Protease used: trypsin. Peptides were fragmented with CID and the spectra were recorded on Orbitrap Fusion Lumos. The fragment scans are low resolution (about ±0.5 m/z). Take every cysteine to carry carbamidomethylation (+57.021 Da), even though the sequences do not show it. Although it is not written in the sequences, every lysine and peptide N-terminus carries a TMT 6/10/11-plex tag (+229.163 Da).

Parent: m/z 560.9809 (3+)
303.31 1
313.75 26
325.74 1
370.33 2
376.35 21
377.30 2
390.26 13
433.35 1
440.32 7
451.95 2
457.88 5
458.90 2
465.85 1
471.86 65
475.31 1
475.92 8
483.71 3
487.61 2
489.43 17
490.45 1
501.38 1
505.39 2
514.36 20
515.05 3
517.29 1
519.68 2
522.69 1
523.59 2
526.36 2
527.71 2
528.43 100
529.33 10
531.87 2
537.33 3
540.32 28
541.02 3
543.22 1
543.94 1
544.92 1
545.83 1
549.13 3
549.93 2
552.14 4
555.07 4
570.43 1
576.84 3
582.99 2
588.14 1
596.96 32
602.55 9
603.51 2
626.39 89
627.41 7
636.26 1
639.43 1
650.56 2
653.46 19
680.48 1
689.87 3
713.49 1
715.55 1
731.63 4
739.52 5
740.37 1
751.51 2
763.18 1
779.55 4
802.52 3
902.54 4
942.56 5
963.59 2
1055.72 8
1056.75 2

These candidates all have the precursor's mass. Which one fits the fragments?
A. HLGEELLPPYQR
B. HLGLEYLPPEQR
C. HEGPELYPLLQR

Answer B: HLGLEYLPPEQR. The number of matched b and y ions is 4 for A, 19 for B and 14 for C.

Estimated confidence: very high
Peaks accounted for:
313.75  y5^2+
370.33  y6^2+
390.26  b5^2+
471.86  b6^2+
528.43  b7^2+
529.33  y4
537.33  b3
576.84  b8^2+
626.39  y5
627.41  y5 iso1
689.87  b10^2+
739.52  y6
740.37  y6 iso1
751.51  a5
779.55  b5
902.54  y7
942.56  b6
1055.72  b7
1056.75  b7 iso1